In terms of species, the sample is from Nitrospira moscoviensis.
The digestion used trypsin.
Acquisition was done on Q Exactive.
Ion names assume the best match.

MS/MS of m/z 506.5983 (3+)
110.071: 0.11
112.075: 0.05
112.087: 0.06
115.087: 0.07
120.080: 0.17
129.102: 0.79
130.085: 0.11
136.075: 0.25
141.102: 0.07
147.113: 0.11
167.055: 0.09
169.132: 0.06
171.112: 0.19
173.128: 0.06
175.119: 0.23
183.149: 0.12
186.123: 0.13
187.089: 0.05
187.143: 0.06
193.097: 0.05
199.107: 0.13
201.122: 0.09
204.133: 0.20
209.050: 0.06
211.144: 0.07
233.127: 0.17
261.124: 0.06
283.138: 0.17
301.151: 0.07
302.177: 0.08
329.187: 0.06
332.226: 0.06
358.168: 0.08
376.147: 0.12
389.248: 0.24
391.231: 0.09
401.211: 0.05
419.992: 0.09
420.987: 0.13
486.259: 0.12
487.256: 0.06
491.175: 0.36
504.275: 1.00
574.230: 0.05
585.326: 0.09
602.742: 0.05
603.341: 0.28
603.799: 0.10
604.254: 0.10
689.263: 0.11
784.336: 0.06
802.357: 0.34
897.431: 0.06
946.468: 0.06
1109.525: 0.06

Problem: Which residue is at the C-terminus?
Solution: Lysine (K).

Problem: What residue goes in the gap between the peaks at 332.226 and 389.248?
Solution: Peak-to-peak difference 57.022; matches glycine (G), residue mass 57.021.

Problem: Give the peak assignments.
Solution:
* 147.113 = y1 +K
* 204.133 = y2 +G
* 332.226 = y3 +K
* 389.248 = y4 +G
* 504.275 = y5 +N(deam)
* 603.341 = y6 +V
* 302.177 = y6^2
* 946.468 = y9 +DDL
* 1109.525 = y10 +Y
* 603.799 = y11^2 +P
* 211.144 = b2 +IP
* 802.357 = b7
* 129.102 = y1-18
* 130.085 = y1-17
* 186.123 = y2-18
* 487.256 = y5-17
* 391.231 = b4-18
* 784.336 = b7-18
* 897.431 = b8-18
* 183.149 = a2
* 171.112 = int PT-28
* 199.107 = int PT
* 233.127 = int PY-28
* 261.124 = int PY
* 301.151 = int N(deam)GK
* 358.168 = int N(deam)GKG
* 376.147 = int PYD
* 491.175 = int PYDD
* 604.254 = int PYDDL
* 136.075 = Y immonium

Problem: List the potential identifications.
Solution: IPTPYDDLVN(deam)GKGK
How sure: 0.99